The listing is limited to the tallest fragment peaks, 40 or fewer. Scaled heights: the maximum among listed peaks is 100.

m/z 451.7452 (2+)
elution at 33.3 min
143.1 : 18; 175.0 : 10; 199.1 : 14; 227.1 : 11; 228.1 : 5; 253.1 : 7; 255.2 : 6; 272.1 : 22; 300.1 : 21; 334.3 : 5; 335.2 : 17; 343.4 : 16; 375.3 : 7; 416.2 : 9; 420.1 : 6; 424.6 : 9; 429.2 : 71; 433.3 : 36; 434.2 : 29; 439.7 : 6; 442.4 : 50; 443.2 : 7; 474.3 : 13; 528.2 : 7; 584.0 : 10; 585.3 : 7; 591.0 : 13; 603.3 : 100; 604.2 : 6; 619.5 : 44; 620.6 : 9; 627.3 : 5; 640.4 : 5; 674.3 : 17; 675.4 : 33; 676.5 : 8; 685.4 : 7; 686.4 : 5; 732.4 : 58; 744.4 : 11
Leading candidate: (cam)-IEEVVEK
Assignment confidence: 85%
Modified residues: carbamidomethylation on the N-terminus; Precursor error: +0.2 ppm; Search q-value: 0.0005; Species: Bacillus subtilis; Neutral mass: 901.476 Da
Annotation:
y5	603.3
b3	429.2
y6	732.4
parent-18^2	442.4
a2	272.1
b2	300.1
a1	143.1
y4	474.3
b4	528.2
y3	375.3
y5-18	585.3
y5 iso1	604.2
b5	627.3

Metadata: Organism(s): Bacillus subtilis subsp. subtilis str. 168. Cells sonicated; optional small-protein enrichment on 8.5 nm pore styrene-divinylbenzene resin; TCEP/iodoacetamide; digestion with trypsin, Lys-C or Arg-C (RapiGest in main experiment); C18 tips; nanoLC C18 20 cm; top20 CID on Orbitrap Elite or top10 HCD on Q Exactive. Protein cleavage by trypsin. MS2 fragmentation method: CID. MS2 resolution: low (0.5 m/z tolerance).